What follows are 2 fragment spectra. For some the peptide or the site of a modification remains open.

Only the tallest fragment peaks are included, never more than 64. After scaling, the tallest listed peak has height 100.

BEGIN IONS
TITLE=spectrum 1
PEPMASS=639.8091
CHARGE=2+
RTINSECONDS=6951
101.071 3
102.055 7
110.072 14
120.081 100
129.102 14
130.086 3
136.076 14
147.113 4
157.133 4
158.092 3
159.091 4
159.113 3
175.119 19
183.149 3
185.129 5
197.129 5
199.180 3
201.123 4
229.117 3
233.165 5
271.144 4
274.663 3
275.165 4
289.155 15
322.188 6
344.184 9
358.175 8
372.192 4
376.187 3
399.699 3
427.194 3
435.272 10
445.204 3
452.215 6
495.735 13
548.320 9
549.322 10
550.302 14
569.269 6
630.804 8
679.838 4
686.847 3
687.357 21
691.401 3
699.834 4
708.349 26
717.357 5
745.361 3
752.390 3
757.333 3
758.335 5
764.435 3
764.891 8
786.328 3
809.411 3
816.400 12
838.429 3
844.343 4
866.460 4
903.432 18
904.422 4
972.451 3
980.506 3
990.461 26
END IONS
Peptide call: [+27.9949]-IFSSEHDIFR
Confidence in the match: likely, 80%
Measured neutral mass: 1277.604 Da
Fragment ions:
immonium E: 102.055
immonium H: 110.072
immonium F: 120.081
y1-NH3+: 158.092
y1+: 175.119
internal DI-CO: 201.123
internal DI: 229.117
b2-H2O+: 271.144
b2+: 289.155
y2+: 322.188
y5++: 344.184
b3-H2O+: 358.175
b3+: 376.187
y6-H2O++: 399.699
y3+: 435.272
b4-H2O+: 445.204
y7++: 452.215
y8++: 495.735
y4+: 550.302
y9++: 569.269
precursor-H2O++: 630.804
y5+: 687.357
y6+: 816.400
b7+: 844.343
y7+: 903.432
y8-H2O+: 972.451
y8+: 990.461

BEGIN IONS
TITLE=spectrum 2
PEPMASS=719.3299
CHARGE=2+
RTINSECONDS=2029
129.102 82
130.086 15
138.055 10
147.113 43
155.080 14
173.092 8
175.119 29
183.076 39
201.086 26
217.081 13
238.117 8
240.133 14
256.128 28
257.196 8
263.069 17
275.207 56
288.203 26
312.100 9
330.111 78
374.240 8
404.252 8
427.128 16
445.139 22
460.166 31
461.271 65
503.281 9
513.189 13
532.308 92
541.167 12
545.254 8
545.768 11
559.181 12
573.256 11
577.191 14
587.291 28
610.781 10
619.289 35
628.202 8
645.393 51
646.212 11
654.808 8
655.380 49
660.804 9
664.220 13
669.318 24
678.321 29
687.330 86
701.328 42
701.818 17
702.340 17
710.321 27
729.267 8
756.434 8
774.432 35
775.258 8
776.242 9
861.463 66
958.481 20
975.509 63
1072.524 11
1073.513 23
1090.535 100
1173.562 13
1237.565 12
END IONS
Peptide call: [+27.9949]-TAM[+15.9949]DNSEIAGEKK
Confidence in the match: likely, 80%
Also possible: T[+27.9949]AM[+15.9949]DNSEIAGEKK (long shot, 10%)
Same sequence; the site is what is uncertain.
Measured neutral mass: 1436.645 Da
Fragment ions for the leading candidate:
y1-H2O+: 129.102
y1-NH3+: 130.086
y1+: 147.113
a2+: 173.092
b2-H2O+: 183.076
b2+: 201.086
internal SE: 217.081
y2-H2O+: 257.196
internal M[+15.9949]D: 263.069
y2+: 275.207
b3-H2O+: 330.111
y3+: 404.252
b4-H2O+: 445.139
y4+: 461.271
b5-CH4SO+: 513.189
y5+: 532.308
y10++: 545.768
b5-H2O+: 559.181
b5+: 577.191
y11-CH4SO++: 587.291
y11-NH3++: 610.781
y11++: 619.289
y6+: 645.393
b6-H2O+: 646.212
y12++: 654.808
b6+: 664.220
precursor-CH4SO++: 687.330
precursor-H2O++: 710.321
b7-CH4SO+: 729.267
y7+: 774.432
b7-H2O+: 775.258
b7-NH3+: 776.242
y8+: 861.463
y9-NH3+: 958.481
y9+: 975.509
y10-H2O+: 1072.524
y10-NH3+: 1073.513
y10+: 1090.535
y11+: 1237.565

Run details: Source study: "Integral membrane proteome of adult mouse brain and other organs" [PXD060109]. Sample organism: Mus musculus. Sample details: genotype: wild type; material: skeletal muscle; extract: integral membrane fraction (carbonate-extracted); time: adult. For digestion, trypsin was used.